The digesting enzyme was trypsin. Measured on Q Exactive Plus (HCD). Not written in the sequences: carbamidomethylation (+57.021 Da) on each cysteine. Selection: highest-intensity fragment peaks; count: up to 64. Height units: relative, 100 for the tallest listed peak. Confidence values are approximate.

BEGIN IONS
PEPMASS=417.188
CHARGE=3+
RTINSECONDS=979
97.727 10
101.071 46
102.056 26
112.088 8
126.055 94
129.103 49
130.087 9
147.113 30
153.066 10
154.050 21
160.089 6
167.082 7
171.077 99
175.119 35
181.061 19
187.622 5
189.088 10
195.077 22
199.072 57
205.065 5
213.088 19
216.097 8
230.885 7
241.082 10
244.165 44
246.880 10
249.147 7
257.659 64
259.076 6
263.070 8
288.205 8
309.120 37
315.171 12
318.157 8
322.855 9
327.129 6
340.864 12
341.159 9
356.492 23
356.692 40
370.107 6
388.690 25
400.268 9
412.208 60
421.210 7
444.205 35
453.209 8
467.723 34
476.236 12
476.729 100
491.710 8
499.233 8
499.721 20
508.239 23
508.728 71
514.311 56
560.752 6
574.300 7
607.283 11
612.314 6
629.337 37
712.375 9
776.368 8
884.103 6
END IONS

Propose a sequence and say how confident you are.
ESQEM(+15.99)DNRPK, probability 0.99

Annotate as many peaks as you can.
| m/z | ion |
|---|---|
| 147.113 | y1 |
| 244.165 | y2 |
| 400.268 | y3 |
| 514.311 | y4 |
| 257.659 | y4++ |
| 629.337 | y5 |
| 315.171 | y5++ |
| 776.368 | y6 |
| 388.690 | y6++ |
| 453.209 | y7++ |
| 560.752 | y9++ |
| 129.103 | y1-H2O |
| 130.087 | y1-NH3 |
| 249.147 | y4-NH3++ |
| 612.314 | y5-NH3 |
| 712.375 | y6-CH4SO |
| 356.692 | y6-CH4SO++ |
| 421.210 | y7-CH4SO++ |
| 444.205 | y7-H2O++ |
| 508.239 | y8-H2O++ |
| 508.728 | y8-NH3++ |
| 199.072 | b2-H2O |
| 327.129 | b3-H2O |
| 102.056 | a1 |
| 189.088 | a2 |
| 101.071 | immonium Q |
| 112.088 | immonium R-NH3 |

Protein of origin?
Adaptin ear-binding coat-associated protein 1 (Necap1, Q9CR95), residues 139 to 148.

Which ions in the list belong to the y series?
y1, y2, y3, y4, y5, y6, y7 and y9.

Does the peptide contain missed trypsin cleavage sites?
Count: 0.